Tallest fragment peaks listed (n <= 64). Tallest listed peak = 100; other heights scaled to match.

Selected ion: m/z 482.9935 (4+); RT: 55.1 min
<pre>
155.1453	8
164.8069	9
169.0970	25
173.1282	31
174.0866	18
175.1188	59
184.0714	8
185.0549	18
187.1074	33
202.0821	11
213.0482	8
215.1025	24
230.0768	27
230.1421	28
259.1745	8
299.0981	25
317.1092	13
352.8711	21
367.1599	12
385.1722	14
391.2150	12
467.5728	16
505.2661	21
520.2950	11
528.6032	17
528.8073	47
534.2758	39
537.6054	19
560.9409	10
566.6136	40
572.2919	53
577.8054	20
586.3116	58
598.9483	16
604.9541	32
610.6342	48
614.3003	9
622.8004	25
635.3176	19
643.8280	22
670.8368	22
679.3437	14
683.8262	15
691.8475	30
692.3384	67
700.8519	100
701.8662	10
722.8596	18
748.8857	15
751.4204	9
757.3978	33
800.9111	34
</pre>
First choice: VDNSLNDDAIRQEQRR (prob. 0.99)
PTMs: none
Molecular formula: C76H129N29O30
Calculated mass: 1927.9460 Da
Error: -0.6 ppm
Share of listed intensity explained: 70%
Cleavages seen: 10 of 15
Measured neutral mass: 1927.945 Da
Order not fixed by the main ion series: A9-E13, Q14-R15
Ion assignments:
mz,ion
174.0866,NS-CO internal
175.1188,y1
184.0714,NS-H2O internal
187.1074,a2
202.0821,NS internal
215.1025,b2
230.0768,DN internal
230.1421,y3 2+
299.0981,DNS-H2O internal
317.1092,DNS internal
352.8711,y8 3+
391.2150,y9 3+
467.5728,y11 3+
505.2661,y12 3+
520.2950,y8-NH3 2+
528.8073,y8 2+
534.2758,y13 3+
572.2919,y14 3+
577.8054,y9-NH3 2+
586.3116,y9 2+
610.6342,y15 3+
635.3176,y10-NH3 2+
643.8280,y10 2+
691.8475,y11-H2O 2+
692.3384,y11-NH3 2+
700.8519,y11 2+
748.8857,y12-NH3 2+
757.3978,y12 2+
800.9111,y13 2+

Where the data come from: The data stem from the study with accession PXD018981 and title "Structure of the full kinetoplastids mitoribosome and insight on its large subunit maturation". The study's record names Leishmania tarentolae and Trypanosoma cruzi cruzi. The protease here was trypsin. Mass spectrometer used: Q Exactive.